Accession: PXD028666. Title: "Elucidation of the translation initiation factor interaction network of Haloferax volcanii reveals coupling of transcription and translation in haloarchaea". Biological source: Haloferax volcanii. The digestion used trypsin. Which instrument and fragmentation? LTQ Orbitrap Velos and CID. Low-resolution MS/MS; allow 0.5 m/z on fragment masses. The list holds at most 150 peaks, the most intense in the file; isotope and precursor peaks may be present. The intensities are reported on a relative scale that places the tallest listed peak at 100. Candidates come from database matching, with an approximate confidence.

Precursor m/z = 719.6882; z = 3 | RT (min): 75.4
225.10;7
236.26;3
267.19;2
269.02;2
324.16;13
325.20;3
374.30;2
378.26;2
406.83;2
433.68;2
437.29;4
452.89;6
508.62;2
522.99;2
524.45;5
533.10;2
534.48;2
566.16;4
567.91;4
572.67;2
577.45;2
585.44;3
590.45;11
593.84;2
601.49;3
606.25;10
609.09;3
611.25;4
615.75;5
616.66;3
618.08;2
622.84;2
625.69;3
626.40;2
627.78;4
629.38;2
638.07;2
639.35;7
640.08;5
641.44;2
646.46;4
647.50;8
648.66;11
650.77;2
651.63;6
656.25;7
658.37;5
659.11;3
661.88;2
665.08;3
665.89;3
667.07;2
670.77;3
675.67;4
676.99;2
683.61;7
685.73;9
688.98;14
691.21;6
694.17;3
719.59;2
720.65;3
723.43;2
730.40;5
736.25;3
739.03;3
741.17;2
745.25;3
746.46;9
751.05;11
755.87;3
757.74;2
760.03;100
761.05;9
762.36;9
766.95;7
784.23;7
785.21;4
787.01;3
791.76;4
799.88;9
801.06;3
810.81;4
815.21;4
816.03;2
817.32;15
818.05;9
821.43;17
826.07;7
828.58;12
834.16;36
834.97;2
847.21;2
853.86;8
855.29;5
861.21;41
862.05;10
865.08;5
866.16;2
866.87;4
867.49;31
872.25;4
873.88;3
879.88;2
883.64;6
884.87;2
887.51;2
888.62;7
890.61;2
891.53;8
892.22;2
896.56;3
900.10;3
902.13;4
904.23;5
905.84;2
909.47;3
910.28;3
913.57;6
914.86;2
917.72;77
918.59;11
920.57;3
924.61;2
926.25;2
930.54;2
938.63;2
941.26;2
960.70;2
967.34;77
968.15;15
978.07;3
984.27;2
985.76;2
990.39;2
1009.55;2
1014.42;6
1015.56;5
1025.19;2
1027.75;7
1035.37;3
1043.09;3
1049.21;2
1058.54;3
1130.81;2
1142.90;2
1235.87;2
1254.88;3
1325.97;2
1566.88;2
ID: SHVLSDPSSALSALSDGDSRR
Confidence in the match: almost certain
Modified residues: none; Formula: C87H145N29O35; Theoretical neutral mass: 2156.0458 Da; Matched intensity: 37%; Cleavages seen: 7 of 20
Ions assigned:
  760.03 y15^2
  967.34 y19^2
  917.72 y18^2
  861.21 y17^2
  817.32 y16^2
  324.16 b3
  590.45 y5
  751.05 y15-H2O^2
  225.10 b2
  639.35 b6
  437.29 b4
  736.25 b7